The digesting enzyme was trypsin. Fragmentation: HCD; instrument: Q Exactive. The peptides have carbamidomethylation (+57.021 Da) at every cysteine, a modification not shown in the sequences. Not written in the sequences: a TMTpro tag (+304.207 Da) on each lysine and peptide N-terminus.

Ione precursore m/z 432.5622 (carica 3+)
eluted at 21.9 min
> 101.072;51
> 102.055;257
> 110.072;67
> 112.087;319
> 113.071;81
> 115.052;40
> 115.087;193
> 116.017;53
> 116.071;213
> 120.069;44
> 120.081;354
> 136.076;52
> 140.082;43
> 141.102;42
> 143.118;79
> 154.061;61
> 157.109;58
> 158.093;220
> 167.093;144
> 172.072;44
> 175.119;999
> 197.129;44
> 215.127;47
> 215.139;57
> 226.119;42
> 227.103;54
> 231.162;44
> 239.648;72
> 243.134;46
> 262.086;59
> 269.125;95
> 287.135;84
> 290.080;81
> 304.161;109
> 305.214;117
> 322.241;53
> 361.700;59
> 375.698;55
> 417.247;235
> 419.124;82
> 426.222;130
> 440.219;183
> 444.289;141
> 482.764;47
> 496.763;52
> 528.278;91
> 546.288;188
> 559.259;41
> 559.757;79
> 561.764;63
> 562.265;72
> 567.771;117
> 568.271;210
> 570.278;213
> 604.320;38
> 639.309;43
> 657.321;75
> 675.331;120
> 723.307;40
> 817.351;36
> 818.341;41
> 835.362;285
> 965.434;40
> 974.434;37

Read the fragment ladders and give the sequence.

Converting the precursor at m/z 432.5622 (3+) to neutral mass gives 1294.665 Da.

Series: y; read from: C-terminus; start: water plus a proton (19.018):
y1 175.119: +156.101 = R
y2 304.161: +129.042 = E
y3 417.247: +113.086 = L/I
y4 546.288: +129.041 = E
y5 675.331: +129.043 = E
y6 835.362: +160.031 = C(+57.02)
Whole peptide (MH+) minus the last y ion: 460.31 = R with the terminal +304.21

matched_peptide = RCEELER; calculated_mass = 1294.662 Da. The steps do not tell L from I, so the letters chosen there are not shown by the ladders.

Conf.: 99%
Peaks accounted for:
175.119  y1
304.161  y2
417.247  y3
546.288  y4
675.331  y5
835.362  y6
231.162  b1^2
375.698  b3^2
440.219  b4^2
496.763  b5^2
157.109  y1-H2O
158.093  y1-NH3
287.135  y2-NH3
528.278  y4-H2O
657.321  y5-H2O
817.351  y6-H2O
818.341  y6-NH3
604.320  b2-NH3
419.124  internal CEE
102.055  immonium E
112.087  immonium R-NH3
305.214  intact tag